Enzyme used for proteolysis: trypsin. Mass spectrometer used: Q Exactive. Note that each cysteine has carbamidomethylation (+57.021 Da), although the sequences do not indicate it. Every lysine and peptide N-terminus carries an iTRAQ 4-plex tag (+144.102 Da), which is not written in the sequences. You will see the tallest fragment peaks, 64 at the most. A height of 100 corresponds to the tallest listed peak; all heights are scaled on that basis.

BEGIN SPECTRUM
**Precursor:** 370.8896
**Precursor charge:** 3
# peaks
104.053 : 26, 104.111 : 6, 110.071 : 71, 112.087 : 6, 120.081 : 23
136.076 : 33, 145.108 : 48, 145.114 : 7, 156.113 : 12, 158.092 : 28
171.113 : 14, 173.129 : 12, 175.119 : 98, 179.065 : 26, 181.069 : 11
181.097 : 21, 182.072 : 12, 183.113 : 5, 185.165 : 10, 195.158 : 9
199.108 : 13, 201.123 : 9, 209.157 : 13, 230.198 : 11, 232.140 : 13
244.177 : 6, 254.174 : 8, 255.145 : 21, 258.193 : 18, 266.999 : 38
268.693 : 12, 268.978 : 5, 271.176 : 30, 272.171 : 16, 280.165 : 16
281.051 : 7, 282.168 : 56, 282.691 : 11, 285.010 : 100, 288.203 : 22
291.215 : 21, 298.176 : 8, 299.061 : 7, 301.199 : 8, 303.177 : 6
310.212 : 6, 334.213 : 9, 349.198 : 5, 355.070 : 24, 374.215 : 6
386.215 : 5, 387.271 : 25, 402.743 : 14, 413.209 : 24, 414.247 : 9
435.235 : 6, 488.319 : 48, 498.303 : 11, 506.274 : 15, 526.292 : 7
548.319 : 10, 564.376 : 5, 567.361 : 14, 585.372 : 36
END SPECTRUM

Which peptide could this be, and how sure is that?
HMLPTVLR (confidence 99%)

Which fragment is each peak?
| m/z | ion |
|---|---|
| 104.053 | immonium M |
| 110.071 | immonium H |
| 112.087 | immonium R-NH3 |
| 145.108 | intact tag |
| 158.092 | y1-NH3 |
| 171.113 | internal-PT-CO |
| 173.129 | internal-TV-CO |
| 175.119 | y1 |
| 181.097 | internal-PT-H2O |
| 183.113 | internal-TV-H2O |
| 199.108 | internal-PT |
| 201.123 | internal-TV |
| 254.174 | a1 |
| 271.176 | y2-NH3 |
| 280.165 | internal-PTV-H2O |
| 282.168 | b1 |
| 288.203 | y2 |
| 298.176 | internal-PTV |
| 387.271 | y3 |
| 413.209 | b2 |
| 488.319 | y4 |
| 498.303 | a3 |
| 526.292 | b3 |
| 567.361 | y5-H2O |
| 585.372 | y5 |